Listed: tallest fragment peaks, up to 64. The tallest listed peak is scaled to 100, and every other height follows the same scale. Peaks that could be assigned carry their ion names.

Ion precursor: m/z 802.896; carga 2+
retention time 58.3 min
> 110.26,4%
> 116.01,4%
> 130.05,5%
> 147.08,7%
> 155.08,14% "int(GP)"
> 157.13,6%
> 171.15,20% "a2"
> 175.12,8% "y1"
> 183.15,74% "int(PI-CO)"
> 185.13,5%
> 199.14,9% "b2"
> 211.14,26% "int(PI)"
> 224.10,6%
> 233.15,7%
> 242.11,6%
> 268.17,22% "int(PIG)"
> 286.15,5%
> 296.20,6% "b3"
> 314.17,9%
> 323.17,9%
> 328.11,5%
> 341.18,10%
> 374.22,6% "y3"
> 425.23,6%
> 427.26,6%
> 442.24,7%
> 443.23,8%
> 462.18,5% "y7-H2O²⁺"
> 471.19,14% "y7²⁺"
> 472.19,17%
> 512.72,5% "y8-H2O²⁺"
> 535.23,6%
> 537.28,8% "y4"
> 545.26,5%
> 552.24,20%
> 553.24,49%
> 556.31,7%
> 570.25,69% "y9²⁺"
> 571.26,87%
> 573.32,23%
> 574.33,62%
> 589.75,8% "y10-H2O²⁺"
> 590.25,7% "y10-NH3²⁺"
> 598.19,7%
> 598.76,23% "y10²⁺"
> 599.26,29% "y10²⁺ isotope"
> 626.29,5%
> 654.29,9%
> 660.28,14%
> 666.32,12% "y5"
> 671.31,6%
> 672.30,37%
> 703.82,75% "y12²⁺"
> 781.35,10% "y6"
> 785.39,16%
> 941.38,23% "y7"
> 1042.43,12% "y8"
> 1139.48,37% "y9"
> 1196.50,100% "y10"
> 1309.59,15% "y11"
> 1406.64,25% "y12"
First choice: VVPIGPTC(+57.02)DEYAQR (99%)
Chemical formula: C69H109N19O23S
Backbone bonds with an ion: 11 of 13
Source protein: threonine--tRNA ligase (tars1, A8KC60)
Protein positions: 618-631
Organism: Danio rerio
Neutral mass: 1603.777 Da
Specificity: one end was not made by the enzyme
Stretches of unproven order: A12-Q13

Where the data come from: Sample origin: Danio rerio. The sample: material: gut; genotype: wild type. enzyme=trypsin. Spectra were acquired by HCD fragmentation; the instrument was Orbitrap Exploris 480.